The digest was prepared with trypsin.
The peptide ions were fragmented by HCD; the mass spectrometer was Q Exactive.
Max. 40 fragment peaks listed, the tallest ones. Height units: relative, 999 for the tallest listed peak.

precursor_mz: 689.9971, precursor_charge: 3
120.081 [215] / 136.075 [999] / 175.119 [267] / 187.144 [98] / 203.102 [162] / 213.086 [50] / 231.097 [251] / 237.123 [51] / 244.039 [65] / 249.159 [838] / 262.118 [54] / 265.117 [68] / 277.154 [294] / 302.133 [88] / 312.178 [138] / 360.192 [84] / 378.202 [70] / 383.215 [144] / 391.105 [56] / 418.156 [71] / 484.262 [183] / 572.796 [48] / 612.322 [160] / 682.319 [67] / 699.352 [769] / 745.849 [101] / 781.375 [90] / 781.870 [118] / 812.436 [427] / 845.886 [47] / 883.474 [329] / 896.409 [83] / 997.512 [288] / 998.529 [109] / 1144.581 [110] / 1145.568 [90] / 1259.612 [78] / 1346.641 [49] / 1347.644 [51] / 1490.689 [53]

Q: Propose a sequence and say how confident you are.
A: LYTEAGSSDFNALSQTAHR
Certainty: 99%

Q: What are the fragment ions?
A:
136.075	Y immonium
249.159	a2
699.352	y6
812.436	y7
883.474	y8
277.154	b2
997.512	y9
175.119	y1
231.097	int TE
120.081	F immonium
484.262	y4
203.102	int TE-CO
612.322	y5
383.215	y3
312.178	y2
781.870	y15++ 13C
1144.581	y10
745.849	y14++
781.375	y15++
302.133	int TEA
360.192	b3-H2O
896.409	y17++
1259.612	y11
378.202	b3
265.117	int YT
682.319	y6-NH3
262.118	int FN
1490.689	y14
1347.644	y12 13C
237.123	int YT-CO
213.086	int TE-H2O
1346.641	y12
572.796	y10++
845.886	y16++